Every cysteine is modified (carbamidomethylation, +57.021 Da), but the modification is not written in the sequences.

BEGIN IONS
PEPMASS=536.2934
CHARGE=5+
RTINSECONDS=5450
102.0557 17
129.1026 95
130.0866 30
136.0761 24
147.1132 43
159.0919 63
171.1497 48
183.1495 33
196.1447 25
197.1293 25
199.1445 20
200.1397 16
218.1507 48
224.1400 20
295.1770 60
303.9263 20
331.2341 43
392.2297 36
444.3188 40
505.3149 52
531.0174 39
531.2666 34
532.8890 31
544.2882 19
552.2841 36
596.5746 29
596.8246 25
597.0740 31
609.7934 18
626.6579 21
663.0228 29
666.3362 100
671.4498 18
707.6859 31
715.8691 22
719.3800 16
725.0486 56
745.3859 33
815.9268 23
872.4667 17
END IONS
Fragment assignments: nothing assigned
First choice: unidentified
Precursor neutral mass: 2676.431 Da

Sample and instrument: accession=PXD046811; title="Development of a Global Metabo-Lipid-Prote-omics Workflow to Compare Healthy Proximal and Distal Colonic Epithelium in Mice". The specimen is from Mus musculus. The sample: genotype: wild type; health: healthy. The enzyme used for digestion was trypsin. The instrument in this experiment was Q Exactive HF-X; ions were fragmented by HCD.